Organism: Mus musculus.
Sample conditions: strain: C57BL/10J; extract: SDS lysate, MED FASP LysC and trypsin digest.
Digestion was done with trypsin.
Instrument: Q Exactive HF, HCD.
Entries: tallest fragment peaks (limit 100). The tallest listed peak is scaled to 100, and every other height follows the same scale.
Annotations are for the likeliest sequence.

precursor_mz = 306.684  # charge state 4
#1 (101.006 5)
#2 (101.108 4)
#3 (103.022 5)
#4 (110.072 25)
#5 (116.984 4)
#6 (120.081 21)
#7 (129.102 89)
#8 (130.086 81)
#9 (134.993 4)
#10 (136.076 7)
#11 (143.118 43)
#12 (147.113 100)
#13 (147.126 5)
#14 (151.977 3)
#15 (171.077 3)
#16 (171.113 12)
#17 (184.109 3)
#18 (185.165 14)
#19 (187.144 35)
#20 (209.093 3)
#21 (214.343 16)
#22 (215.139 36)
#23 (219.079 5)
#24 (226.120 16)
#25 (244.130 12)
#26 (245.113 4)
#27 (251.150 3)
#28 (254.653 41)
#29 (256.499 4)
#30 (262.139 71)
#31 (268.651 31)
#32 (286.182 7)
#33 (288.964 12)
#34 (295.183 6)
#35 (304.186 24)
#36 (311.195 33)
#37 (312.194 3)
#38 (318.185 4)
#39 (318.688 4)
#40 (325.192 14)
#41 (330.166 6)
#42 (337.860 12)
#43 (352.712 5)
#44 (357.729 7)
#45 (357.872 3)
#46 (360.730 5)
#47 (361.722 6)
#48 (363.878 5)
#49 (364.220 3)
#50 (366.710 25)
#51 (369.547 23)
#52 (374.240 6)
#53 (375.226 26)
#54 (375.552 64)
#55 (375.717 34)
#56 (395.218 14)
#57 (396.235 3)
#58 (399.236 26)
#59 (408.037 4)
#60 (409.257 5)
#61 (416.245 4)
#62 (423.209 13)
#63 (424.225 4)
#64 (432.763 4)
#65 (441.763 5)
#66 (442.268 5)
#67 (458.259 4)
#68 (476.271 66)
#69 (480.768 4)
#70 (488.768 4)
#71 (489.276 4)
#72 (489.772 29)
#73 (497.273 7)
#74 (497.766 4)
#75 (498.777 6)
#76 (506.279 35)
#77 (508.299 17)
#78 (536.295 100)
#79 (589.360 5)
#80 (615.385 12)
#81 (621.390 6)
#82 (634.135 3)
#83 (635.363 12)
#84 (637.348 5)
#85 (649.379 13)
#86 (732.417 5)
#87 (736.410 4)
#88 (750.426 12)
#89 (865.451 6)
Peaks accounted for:
y1: 147.113
y2: 262.139
y3: 375.226
y4: 476.271
y5: 589.360
y5++: 295.183
y7++: 441.763
y8++: 506.279
y8+++: 337.860
y9+++: 375.552
b5: 635.363
b5++: 318.185
y1-H2O: 129.102
y1-NH3: 130.086
y2-H2O: 244.130
y2-NH3: 245.113
y4-H2O: 458.259
y7-H2O++: 432.763
y8-H2O++: 497.273
y8-NH3++: 497.766
b7-H2O++: 416.245
a2: 185.165
int. TLD: 330.166
int. LER: 399.236
int. ERH: 423.209
int. RHIT: 508.299
int. LERH: 536.295
Imm-K: 101.108
Imm-H: 110.072
y7++ iso1: 442.268
Candidate peptides: {"VLERHITLDK": "99%"}
Monoisotopic mass: 1222.7034 Da
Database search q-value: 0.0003
Source protein: N-acetylneuraminate-9-phosphate synthase (Nans, Q99J77)
Protein positions: 234-243
Organism: Mus musculus